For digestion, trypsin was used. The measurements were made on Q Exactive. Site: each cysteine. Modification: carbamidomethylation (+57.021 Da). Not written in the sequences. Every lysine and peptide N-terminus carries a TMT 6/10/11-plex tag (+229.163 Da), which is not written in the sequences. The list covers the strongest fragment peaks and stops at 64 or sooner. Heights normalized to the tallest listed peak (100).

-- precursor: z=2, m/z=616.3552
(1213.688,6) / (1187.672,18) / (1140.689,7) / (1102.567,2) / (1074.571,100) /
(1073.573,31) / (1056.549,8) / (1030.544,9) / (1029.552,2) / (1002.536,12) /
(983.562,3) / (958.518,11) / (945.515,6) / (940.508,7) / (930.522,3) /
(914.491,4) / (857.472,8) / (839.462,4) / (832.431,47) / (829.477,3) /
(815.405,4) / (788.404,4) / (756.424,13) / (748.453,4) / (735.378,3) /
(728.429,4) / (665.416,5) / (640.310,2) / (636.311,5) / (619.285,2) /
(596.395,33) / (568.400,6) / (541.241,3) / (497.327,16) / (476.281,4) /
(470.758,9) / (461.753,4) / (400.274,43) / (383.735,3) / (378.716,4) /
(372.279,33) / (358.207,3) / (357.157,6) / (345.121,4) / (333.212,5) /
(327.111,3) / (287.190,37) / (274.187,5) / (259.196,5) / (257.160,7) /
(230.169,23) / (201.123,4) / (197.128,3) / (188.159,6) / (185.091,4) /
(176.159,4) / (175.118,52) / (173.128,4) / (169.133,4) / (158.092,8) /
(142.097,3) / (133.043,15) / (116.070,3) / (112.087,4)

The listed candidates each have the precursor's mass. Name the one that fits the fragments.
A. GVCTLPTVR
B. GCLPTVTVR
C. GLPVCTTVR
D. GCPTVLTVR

C

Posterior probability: 99%
Interpreted peaks: {"y1": 175.12, "y7": 832.43, "b2": 400.27, "b1": 287.19, "b4": 596.40, "a2": 372.28, "tag ion": 230.17, "b3": 497.33, "imm. C(cam)": 133.04, "b5": 756.42, "b7": 958.52, "y1-NH3": 158.09, "b6": 857.47, "b7-H2O": 940.51, "y2-NH3": 257.16, "y8": 945.52, "a4": 568.40, "int(PVC)": 357.16, "a1": 259.20, "y2": 274.19, "y5": 636.31, "y7-NH3": 815.41, "int(PV-CO)": 169.13, "imm. R-NH3": 112.09, "int(TV-CO)": 173.13, "a5": 728.43, "int(TV)": 201.12, "b6-H2O": 839.46, "y4": 476.28, "y6": 735.38, "int(PV)": 197.13, "a6": 829.48, "a7": 930.52, "y3-NH3": 358.21, "y5-NH3": 619.29}